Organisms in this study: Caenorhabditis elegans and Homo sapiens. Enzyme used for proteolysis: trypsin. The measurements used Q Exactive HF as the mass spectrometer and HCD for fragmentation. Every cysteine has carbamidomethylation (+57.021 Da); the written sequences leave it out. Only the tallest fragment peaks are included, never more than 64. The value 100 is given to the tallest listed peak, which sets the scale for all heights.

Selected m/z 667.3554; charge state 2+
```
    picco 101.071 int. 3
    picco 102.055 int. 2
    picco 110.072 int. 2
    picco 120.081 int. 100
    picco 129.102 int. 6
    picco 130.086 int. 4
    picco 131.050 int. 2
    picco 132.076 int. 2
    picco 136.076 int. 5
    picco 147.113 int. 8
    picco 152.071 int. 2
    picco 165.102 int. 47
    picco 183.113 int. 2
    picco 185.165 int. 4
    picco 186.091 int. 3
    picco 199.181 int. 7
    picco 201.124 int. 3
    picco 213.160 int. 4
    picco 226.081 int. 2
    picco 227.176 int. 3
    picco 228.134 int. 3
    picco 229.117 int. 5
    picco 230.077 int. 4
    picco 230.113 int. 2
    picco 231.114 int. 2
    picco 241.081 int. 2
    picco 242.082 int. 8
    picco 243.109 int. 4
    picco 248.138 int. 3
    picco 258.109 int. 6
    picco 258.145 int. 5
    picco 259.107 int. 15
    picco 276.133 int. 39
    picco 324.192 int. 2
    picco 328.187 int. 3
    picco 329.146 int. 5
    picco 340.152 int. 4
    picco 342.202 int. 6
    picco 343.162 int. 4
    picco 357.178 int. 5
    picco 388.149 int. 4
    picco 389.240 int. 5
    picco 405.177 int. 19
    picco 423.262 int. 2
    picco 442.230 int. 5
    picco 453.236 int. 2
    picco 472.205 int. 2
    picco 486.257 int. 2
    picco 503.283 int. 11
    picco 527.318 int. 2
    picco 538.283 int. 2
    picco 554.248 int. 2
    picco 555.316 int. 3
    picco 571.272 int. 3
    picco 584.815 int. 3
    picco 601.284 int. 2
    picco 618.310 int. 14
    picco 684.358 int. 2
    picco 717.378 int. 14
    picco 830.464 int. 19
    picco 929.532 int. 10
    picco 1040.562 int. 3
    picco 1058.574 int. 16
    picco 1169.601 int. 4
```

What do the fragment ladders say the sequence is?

For precursor m/z 667.3554 and charge 2+: neutral mass 1332.696 Da.

y series read C-terminus first; origin at water plus a proton (19.018):
y1 147.113: +128.095 = K
y3 389.240: +242.127 = a gap, perhaps E + L/I, or K + N
y4 503.283: +114.043 = N
y5 618.310: +115.027 = D
y6 717.378: +99.068 = V
y7 830.464: +113.086 = L/I
y8 929.532: +99.068 = V
y9 1058.574: +129.042 = E
End of the y ladder to MH+: 275.13 = a gap, perhaps F + Q, or K + M(+15.99)

b series (read from the N-terminus; start 1.007, a proton):
b2 276.133: +275.126 = a gap, perhaps F + Q, or K + M(+15.99)
b3 405.177: +129.044 = E

Together the steps give <gap 275.126>EVLVDN<gap 242.127>K, with each open stretch written as its mass. L = Leu or Ile.

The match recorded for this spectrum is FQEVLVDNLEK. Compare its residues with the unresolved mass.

FQ accounts for the 275.126 gap (calc. 275.127).
LE accounts for the 242.127 gap (calc. 242.127).
Peptide mass: 1332.693 Da (calculated).

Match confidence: 99%
Fragment ions: 101.071 is Q immonium; 102.055 is E immonium; 120.081 is F immonium; 129.102 is y1-H2O; 130.086 is y1-NH3; 147.113 is y1; 185.165 is internal VL-CO; 201.124 is internal EV-CO; 213.160 is internal VL; 228.134 is internal NL; 229.117 is internal EV; 230.077 is internal DN; 230.113 is internal QE-CO; 248.138 is a2; 258.109 is internal QE; 258.145 is y2-H2O; 259.107 is b2-NH3; 276.133 is b2; 324.192 is internal EVL-H2O; 328.187 is internal LVD; 329.146 is internal VDN; 342.202 is internal EVL; 343.162 is internal DNL; 357.178 is internal QEV; 388.149 is b3-NH3; 389.240 is y3; 405.177 is b3; 442.230 is internal LVDN; 472.205 is internal DNLE; 486.257 is y4-NH3; 503.283 is y4; 584.815 is y10-H2O^2+; 601.284 is y5-NH3; 618.310 is y5; 717.378 is y6; 830.464 is y7; 929.532 is y8; 1058.574 is y9